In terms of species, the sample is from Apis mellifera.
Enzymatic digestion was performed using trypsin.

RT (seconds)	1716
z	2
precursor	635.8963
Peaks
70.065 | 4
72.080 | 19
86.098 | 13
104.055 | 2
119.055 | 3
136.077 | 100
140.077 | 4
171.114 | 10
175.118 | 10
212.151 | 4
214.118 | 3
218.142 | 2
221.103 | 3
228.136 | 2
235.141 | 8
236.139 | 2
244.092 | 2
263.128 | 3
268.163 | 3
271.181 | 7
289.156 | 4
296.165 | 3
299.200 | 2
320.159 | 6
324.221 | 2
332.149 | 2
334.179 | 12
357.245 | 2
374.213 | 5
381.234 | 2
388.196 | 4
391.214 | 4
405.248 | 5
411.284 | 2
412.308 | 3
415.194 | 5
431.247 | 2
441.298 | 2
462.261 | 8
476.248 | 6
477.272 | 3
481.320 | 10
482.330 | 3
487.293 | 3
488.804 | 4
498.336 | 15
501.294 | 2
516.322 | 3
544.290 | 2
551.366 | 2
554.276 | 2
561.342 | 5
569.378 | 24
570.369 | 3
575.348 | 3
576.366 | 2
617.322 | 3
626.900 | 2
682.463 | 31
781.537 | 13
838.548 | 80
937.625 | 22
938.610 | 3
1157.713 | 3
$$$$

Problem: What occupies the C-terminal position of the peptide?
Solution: R, that is, arginine.

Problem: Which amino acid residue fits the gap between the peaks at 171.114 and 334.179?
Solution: The observed gap, 163.065, agrees with the residue mass of tyrosine (Y), 163.063.

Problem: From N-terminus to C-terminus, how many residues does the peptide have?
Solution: A total of 12 residues.

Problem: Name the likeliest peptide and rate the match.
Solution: LGYVGVLAPLLR
Confidence: 99%
Close rivals: none

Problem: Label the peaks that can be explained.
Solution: immonium P at 70.07; immonium V at 72.08; immonium L/I at 86.10; immonium Y at 136.08; b2 at 171.11; y1 at 175.12; y2-NH3 at 271.18; internal-GYV at 320.16; b3 at 334.18; y4-NH3 at 481.32; y4-NH3 iso1 at 482.33; y4 at 498.34; y5 at 569.38; p-H2O 2+ at 626.90; y6 at 682.46; y7 at 781.54; y8 at 838.55; y9 at 937.63; y11 at 1157.71

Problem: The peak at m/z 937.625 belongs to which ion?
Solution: The annotation at m/z 937.625 is y9, which stands for the last 9 residues (VGVLAPLLR), charge 1+.